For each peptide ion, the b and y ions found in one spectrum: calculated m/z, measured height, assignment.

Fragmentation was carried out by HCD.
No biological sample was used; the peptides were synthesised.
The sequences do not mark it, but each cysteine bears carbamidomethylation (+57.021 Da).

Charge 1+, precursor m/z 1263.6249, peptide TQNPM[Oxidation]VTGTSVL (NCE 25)
588.245 <15> "b5"
687.313 <68> "b6"
788.361 <36> "b7"
845.382 <15> "b8"
920.476 <100> "y9"
946.430 <50> "b9"
1033.462 <22> "b10"
1034.519 <31> "y10"
1132.530 <50> "b11"

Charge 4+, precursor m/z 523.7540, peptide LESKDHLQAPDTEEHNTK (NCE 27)
147.113 <2> "y1"
243.134 <28> "b2"
248.160 <1> "y2"
250.135 <4> "y4^2+"
314.656 <7> "y5^2+"
330.166 <1> "b3"
355.677 <4> "b6^2+"
357.496 <1> "y9^3+"
362.203 <5> "y3"
379.177 <2> "y6^2+"
412.219 <8> "b7^2+"
429.701 <23> "y7^2+"
461.556 <9> "y12^3+"
476.248 <7> "b8^2+"
487.215 <2> "y8^2+"
499.262 <9> "y4"
507.243 <5> "y13^3+"
511.767 <11> "b9^2+"
535.741 <26> "y9^2+"
545.585 <2> "y14^3+"
571.260 <16> "y10^2+"
573.288 <1> "b5"
577.604 <3> "b15^3+"
588.283 <4> "y15^3+"
615.618 <2> "b16^3+"
617.294 <100> "y16^3+"
617.807 <18> "b11^2+"
628.305 <10> "y5"
635.289 <8> "y11^2+"
649.301 <5> "b17^3+"
660.308 <24> "y17^3+"
668.331 <7> "b12^2+"
691.831 <2> "y12^2+"
710.347 <8> "b6"
732.852 <5> "b13^2+"
757.348 <2> "y6"
797.373 <1> "b14^2+"
823.431 <2> "b7"
858.395 <2> "y7"
1070.475 <3> "y9"

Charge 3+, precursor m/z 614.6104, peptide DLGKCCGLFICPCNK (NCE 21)
147.113 <2> "y1"
229.118 <15> "b2"
259.623 <4> "y4^2+"
261.156 <8> "y2"
339.639 <19> "y5^2+"
396.181 <36> "y6^2+"
421.186 <9> "y3"
452.704 <24> "b8^2+"
469.715 <39> "y7^2+"
518.239 <75> "y4"
526.239 <53> "b9^2+"
582.781 <22> "b10^2+"
662.796 <14> "b11^2+"
678.270 <100> "y5"
791.338 <97> "b13^2+"
791.354 <97> "y6"
807.356 <84> "y13^2+"
863.898 <3> "y14^2+"
904.402 <61> "b8"
938.422 <74> "y7"
1051.470 <54> "b9"
1164.554 <10> "b10"

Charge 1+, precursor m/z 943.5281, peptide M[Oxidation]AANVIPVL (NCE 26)
219.080 <5> "b2"
231.170 <1> "y2"
290.117 <6> "b3"
328.223 <13> "y3"
404.160 <12> "b4"
441.307 <12> "y4"
503.228 <96> "b5"
616.312 <100> "b6"
654.419 <1> "y6"
713.365 <2> "b7"
812.433 <6> "b8"

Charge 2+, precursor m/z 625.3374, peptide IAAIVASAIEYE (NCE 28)
148.060 <100> "y1"
185.128 <21> "b2"
256.166 <22> "b3"
311.124 <57> "y2"
369.250 <10> "b4"
468.318 <11> "b5"
539.355 <10> "b6"
697.424 <27> "b8"
810.508 <12> "b9"
939.551 <16> "b10"

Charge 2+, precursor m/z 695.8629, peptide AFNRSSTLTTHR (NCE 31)
175.119 <100> "y1"
219.113 <11> "b2"
312.178 <10> "y2"
333.156 <5> "b3"
413.226 <9> "y3"
489.257 <18> "b4"
514.273 <7> "y4"
586.810 <7> "y10^2+"
608.807 <4> "b11^2+"
627.357 <7> "y5"
728.405 <13> "y6"
815.437 <16> "y7"
877.453 <9> "b8"
902.469 <38> "y8"
978.500 <4> "b9"
1079.548 <18> "b10"
1216.607 <53> "b11"

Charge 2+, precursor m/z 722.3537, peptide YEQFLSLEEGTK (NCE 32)
147.113 <8> "y1"
248.160 <4> "y2"
293.113 <44> "b2"
305.182 <23> "y3"
421.172 <38> "b3"
434.225 <27> "y4"
563.267 <27> "y5"
568.240 <8> "b4"
676.351 <27> "y6"
681.324 <1> "b5"
763.383 <100> "y7"
876.467 <74> "y8"
1023.536 <70> "y9"
1151.594 <32> "y10"
1280.637 <6> "y11"

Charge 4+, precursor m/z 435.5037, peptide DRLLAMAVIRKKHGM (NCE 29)
150.058 <5> "y1"
249.655 <1> "b4^2+"
272.135 <7> "b2"
285.174 <3> "b5^2+"
323.532 <1> "y8^3+"
344.139 <10> "y3"
347.211 <4> "y9^3+"
385.219 <34> "b3"
390.891 <8> "y10^3+"
414.570 <3> "y11^3+"
435.261 <15> "y7^2+"
472.234 <1> "y4"
484.795 <27> "y8^2+"
498.303 <41> "b4"
520.313 <100> "y9^2+"
569.341 <50> "b5"
570.340 <13> "b10^2+"
585.834 <64> "y10^2+"
600.329 <2> "y5"
621.352 <35> "y11^2+"
700.381 <8> "b6"
771.418 <2> "b7"
869.514 <2> "y7"

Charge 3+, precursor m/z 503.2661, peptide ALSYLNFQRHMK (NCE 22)
147.113 <1> "y1"
185.128 <12> "b2"
272.160 <1> "b3"
278.153 <1> "y2"
415.212 <1> "y3"
423.724 <1> "y6^2+"
435.224 <1> "b4"
480.745 <1> "y7^2+"
537.287 <4> "y8^2+"
571.313 <1> "y4"
615.823 <1> "b10^2+"
618.819 <7> "y9^2+"
662.335 <100> "y10^2+"
681.343 <1> "b11^2+"
699.372 <1> "y5"
718.877 <4> "y11^2+"
846.440 <1> "y6"
960.483 <1> "y7"
1073.567 <1> "y8"

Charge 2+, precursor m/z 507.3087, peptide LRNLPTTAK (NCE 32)
147.113 <100> "y1"
218.150 <75> "y2"
249.163 <4> "b4^2+"
270.192 <9> "b2"
297.690 <13> "b5^2+"
319.198 <33> "y3"
348.214 <8> "b6^2+"
372.716 <1> "y7^2+"
384.235 <16> "b3"
398.737 <9> "b7^2+"
420.245 <12> "y4"
434.256 <3> "b8^2+"
450.767 <4> "y8^2+"
497.319 <65> "b4"
517.298 <37> "y5"
594.372 <5> "b5"
630.382 <5> "y6"
695.420 <37> "b6"
744.425 <13> "y7"
796.468 <49> "b7"
867.505 <56> "b8"
900.526 <1> "y8"

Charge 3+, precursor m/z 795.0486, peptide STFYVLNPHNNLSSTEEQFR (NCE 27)
175.119 <4> "y1"
189.087 <19> "b2"
290.148 <1> "y4^2+"
322.187 <2> "y2"
336.155 <25> "b3"
450.246 <5> "y3"
499.219 <20> "b4"
579.289 <8> "y4"
598.287 <14> "b5"
700.852 <2> "b12^2+"
708.331 <6> "y5"
711.371 <5> "b6"
731.339 <58> "y12^2+"
779.866 <100> "y13^2+"
809.379 <8> "y6"
825.414 <3> "b7"
836.887 <32> "y14^2+"
838.407 <4> "b15^2+"
893.429 <83> "y15^2+"
896.411 <17> "y7"
942.964 <76> "y16^2+"
983.443 <30> "y8"
1024.495 <71> "y17^2+"
1096.527 <6> "y9"
1098.029 <33> "y18^2+"
1210.570 <7> "y10"
1324.613 <11> "y11"
1461.672 <3> "y12"
1558.724 <8> "y13"
1672.767 <1> "y14"

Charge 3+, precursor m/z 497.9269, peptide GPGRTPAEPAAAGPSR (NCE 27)
155.081 <4> "b2"
175.119 <2> "y1"
244.135 <2> "y5^2+"
279.653 <2> "y6^2+"
319.174 <6> "b7^2+"
359.204 <6> "y3"
363.698 <100> "y8^2+"
383.696 <32> "b8^2+"
416.225 <32> "y4"
428.220 <2> "y9^2+"
432.222 <22> "b9^2+"
467.741 <27> "b10^2+"
469.252 <2> "b5"
487.262 <34> "y5"
503.259 <27> "b11^2+"
538.778 <11> "b12^2+"
558.299 <39> "y6"
566.305 <1> "b6"
567.289 <6> "b13^2+"
629.337 <16> "y7"
637.342 <9> "b7"
659.331 <2> "b15^2+"
669.350 <5> "y14^2+"
726.389 <30> "y8"
766.384 <62> "b8"
934.474 <3> "b10"

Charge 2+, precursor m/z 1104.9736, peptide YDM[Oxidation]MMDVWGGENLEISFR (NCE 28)
175.119 <8> "y1"
279.098 <3> "b2"
322.187 <3> "y2"
409.219 <47> "y3"
426.133 <8> "b3"
522.303 <19> "y4"
557.173 <7> "b4"
651.346 <18> "y5"
688.214 <8> "b5"
764.430 <3> "y6"
803.241 <18> "b6"
878.473 <13> "y7"
902.309 <24> "b7"
965.928 <7> "y16^2+"
1007.516 <3> "y8"
1064.537 <29> "y9"
1088.389 <12> "b8"
1121.559 <100> "y10"
1145.410 <2> "b9"
1307.638 <92> "y11"
1406.706 <12> "y12"
1521.733 <15> "y13"

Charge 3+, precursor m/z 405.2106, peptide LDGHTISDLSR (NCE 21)
175.119 <1> "y1"
188.121 <1> "y3^2+"
212.103 <1> "b4^2+"
229.118 <5> "b2"
245.635 <1> "y4^2+"
262.151 <6> "y2"
262.627 <2> "b5^2+"
289.151 <2> "y5^2+"
319.169 <1> "b6^2+"
345.693 <1> "y6^2+"
362.685 <1> "b7^2+"
375.235 <9> "y3"
396.217 <1> "y7^2+"
420.198 <2> "b8^2+"
423.199 <1> "b4"
464.746 <5> "y8^2+"
476.740 <1> "b9^2+"
490.262 <8> "y4"
493.257 <18> "y9^2+"
520.256 <1> "b10^2+"
524.246 <6> "b5"
550.770 <100> "y10^2+"
577.294 <24> "y5"
637.330 <2> "b6"
690.378 <4> "y6"
724.362 <1> "b7"
791.426 <5> "y7"
839.389 <2> "b8"